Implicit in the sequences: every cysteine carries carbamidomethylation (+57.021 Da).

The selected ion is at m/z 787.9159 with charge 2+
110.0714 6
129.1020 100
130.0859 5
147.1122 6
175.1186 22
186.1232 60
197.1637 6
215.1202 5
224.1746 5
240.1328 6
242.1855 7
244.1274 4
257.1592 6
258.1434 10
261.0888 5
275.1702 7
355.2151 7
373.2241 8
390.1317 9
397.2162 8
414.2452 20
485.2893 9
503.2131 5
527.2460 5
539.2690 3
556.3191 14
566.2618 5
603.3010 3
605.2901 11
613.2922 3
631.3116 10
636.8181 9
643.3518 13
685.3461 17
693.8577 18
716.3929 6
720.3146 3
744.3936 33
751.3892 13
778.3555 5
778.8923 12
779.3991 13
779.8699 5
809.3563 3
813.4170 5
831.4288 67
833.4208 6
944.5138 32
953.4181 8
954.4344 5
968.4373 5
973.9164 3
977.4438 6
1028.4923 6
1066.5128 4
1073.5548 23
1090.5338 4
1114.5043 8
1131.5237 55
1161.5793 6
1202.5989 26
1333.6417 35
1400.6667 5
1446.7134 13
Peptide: KLMEEISTSAAPAAR (prob. 99%)
Chemical formula: C66H115N19O23S | Calculated mass: 1573.8134 Da | Mass error: +2.4 ppm | Cleavages seen: 12 of 14 | Source protein: E1A-binding protein p400 (EP400, Q96L91) | Protein positions: 1438-1452
Fragment assignments: 175.1186: y1, 414.2452: y4, 556.3191: y6, 643.3518: y7, 944.5138: y10, 1073.5548: y11, 1202.5989: y12, 1333.6417: y13, 1446.7134: y14, 242.1855: b2, 373.2241: b3, 631.3116: b5, 744.3936: b6, 831.4288: b7, 1090.5338: b10, 1161.5793: b11, 397.2162: y4-NH3, 224.1746: b2-H2O, 355.2151: b3-H2O, 813.4170: b7-H2O, 779.3991: p-NH3^2+, 240.1328: AAP internal, 261.0888: ME internal, 390.1317: MEE internal, 503.2131: LMEE internal

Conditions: Biological source: Homo sapiens. The sample: strain: K562; treatment: none (nuclear proteome); extract: nuclear extract, FASP digest; method: label-free, SAX fractionation; fraction: SAX pH 11. Digestion protease: trypsin. Fragmentation mode: HCD.